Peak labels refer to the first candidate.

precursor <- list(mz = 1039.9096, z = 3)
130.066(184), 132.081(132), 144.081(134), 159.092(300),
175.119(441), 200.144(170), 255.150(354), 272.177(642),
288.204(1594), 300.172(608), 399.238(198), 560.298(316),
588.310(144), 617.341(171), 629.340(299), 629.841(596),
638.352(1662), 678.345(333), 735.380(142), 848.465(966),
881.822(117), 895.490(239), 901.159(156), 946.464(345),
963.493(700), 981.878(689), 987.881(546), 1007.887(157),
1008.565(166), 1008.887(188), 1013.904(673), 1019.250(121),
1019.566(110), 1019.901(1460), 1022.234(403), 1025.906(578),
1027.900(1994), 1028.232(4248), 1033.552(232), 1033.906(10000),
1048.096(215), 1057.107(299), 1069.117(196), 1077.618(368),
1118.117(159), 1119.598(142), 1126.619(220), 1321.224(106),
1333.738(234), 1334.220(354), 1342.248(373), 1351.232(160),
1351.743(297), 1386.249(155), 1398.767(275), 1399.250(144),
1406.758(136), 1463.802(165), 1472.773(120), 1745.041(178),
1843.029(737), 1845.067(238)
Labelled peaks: 159.09 is imm. W, 175.12 is y1, 272.18 is a2, 288.20 is y2, 300.17 is b2, 399.24 is b3, 560.30 is y9++, 588.31 is y5, 617.34 is b10-H2O++, 629.34 is y10-H2O++, 629.84 is y10-NH3++, 638.35 is y10++, 735.38 is y6, 848.47 is y7, 895.49 is b7, 946.46 is y8-NH3, 963.49 is y8, 1033.91 is precursor-H2O+++, 1069.12 is b17-H2O++, 1119.60 is y9, 1126.62 is b18-H2O++, 1342.25 is b22-H2O++, 1351.23 is b22++, 1351.74 is y22-NH3++, 1406.76 is b23-H2O++, 1463.80 is b24-NH3++, 1843.03 is b15
Shortlist:
1) WLVPGWRLGWILIHDRRDIFGNEIR 0.99
Mods: none
Mass error: +4.3 ppm
Intensity explained: 58%
Protein match: Tyrosine aminotransferase (TAT, P17735)
Order not fixed by the main ion series: W1-L2, P4-R7, L8-D15, G21-N22

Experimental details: Taxonomy: Homo sapiens. Proteins were proteolysed with trypsin. Fragmentation was done with HCD.